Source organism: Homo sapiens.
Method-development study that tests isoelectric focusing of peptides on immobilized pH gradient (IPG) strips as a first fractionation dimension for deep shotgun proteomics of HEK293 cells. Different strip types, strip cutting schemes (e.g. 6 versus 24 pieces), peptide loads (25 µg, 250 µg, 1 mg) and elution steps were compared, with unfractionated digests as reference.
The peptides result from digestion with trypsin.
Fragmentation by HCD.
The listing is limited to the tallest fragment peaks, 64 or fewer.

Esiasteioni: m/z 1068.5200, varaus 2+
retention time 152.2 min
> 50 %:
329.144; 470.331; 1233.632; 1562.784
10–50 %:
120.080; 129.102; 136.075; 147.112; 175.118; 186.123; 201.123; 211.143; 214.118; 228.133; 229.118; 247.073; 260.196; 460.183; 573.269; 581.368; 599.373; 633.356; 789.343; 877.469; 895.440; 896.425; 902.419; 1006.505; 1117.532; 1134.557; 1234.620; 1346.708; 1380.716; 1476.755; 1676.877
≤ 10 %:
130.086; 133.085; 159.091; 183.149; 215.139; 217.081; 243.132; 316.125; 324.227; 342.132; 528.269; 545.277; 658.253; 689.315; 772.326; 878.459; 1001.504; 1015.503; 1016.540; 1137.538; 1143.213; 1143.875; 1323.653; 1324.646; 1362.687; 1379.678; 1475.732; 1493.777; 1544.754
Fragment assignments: 129.10: y1-H2O, 130.09: y1-NH3, 136.08: Y immonium, 147.11: y1, 183.15: int. PI-CO, 186.12: a2, 201.12: int. LS, 211.14: int. PI, 214.12: b2, 215.14: int. EL-CO, 217.08: int. SE, 228.13: int. VQ, 243.13: int. EL, 247.07: int. DM, 260.20: y2, 324.23: int. PIL, 329.14: b3, 460.18: b4, 470.33: y4, 545.28: a5, 573.27: b5, 581.37: y5-H2O, 599.37: y5, 789.34: b7, 877.47: y7, 895.44: y15-NH3^2, 902.42: b8, 1001.50: b9, 1006.51: y8, 1117.53: y9-NH3, 1134.56: y9, 1233.63: y10, 1346.71: y11, 1562.78: y13
Assignment: NVDMLSELVQEYDEPILK picked at isotope +1
Confidence: high, 90%
Matched intensity: 73%
Cleavages seen: 13 of 17
Protein: Nucleosome assembly protein 1-like 4 (NAP1L4, Q99733)
Protein positions: 169-186